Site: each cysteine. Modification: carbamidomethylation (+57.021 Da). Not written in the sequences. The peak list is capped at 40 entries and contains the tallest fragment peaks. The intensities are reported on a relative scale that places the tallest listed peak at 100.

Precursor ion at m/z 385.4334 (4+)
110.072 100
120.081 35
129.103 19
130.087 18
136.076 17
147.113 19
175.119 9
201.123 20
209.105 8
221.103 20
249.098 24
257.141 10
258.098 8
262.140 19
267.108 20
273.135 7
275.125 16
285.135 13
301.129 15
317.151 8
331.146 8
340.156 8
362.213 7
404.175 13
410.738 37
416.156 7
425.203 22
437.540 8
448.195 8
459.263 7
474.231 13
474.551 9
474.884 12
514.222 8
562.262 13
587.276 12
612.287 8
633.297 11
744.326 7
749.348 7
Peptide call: VEHHFQQAHYDK, very high
Elemental formula: C69H95N21O20; Monoisotopic mass: 1537.7062 Da; Precursor mass error: -1.1 ppm; Share of listed intensity explained: 71%; Bonds covered: 7 of 11; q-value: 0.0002; Measured neutral mass: 1537.704 Da
Labelled peaks:
110.072  immonium H
120.081  immonium F
129.103  y1-H2O
130.087  y1-NH3
136.076  immonium Y
147.113  y1
201.123  a2
209.105  internal AH
249.098  internal EH-H2O
257.141  internal HF-CO
262.140  y2
267.108  internal EH
273.135  internal HY-CO
275.125  internal HH
285.135  internal HF
301.129  internal HY
317.151  y5++
416.156  internal HYD
425.203  y3
437.540  y10+++
562.262  y4
587.276  y9++
633.297  y5
744.326  y6-NH3

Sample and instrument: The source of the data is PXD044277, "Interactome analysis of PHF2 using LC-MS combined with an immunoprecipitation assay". Sample organism: Homo sapiens. Conditions of this sample: strain: HepG2; material: cells; genotype: overexpression of Flag/SBP-tagged PHF2; extract: streptavidin affinity pull-down; treatment: bait: Flag/SBP-PHF2. Digest: trypsin. Spectra from Q Exactive, fragmentation method HCD.